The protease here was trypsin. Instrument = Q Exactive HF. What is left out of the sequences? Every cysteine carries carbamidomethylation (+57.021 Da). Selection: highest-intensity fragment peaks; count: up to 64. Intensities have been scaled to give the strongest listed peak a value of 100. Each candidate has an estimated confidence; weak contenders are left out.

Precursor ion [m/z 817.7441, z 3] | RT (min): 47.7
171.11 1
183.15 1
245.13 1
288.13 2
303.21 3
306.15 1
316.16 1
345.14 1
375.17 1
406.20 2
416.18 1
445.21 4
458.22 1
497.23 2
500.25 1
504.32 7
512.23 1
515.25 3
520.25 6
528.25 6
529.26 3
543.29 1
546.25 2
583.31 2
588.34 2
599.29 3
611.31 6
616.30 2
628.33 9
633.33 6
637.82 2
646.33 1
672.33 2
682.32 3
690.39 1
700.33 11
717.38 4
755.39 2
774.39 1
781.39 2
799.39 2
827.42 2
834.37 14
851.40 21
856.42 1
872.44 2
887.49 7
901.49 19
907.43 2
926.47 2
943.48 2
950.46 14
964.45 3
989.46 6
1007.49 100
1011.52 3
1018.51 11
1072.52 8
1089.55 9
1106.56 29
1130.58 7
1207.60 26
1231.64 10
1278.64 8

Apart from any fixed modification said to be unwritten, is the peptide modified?
Yes - dioxidation on W17.

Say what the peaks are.
y(9) = 1007.49, y(10) = 1106.56, y(11) = 1207.60, y(7) = 851.40, y(8) = 950.46, y(7)-NH3 = 834.37, b(6) = 628.33, y(12) = 1278.64, y(6) = 633.33, y(5) = 520.25, b(6)-NH3 = 611.31, internal-PFAE = 445.21, b(5) = 515.25, internal-PFAET = 546.25, b(9) = 943.48, b(9)-NH3 = 926.47, y(4) = 406.20, internal-PF = 245.13, internal-TEN = 345.14, internal-ATEN = 416.18, internal-PFA = 316.16, internal-GVW[Dioxidation] = 375.17, b(2) = 171.11

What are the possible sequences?
VATENIPFAETATVGVW[Dioxidation]INSGSR
Confidence: 90%

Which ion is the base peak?
m/z 1007.49 is y(9): the last 9 residues (GVWINSGSR), charge 1+.

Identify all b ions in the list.
b2, b5, b6 and b9.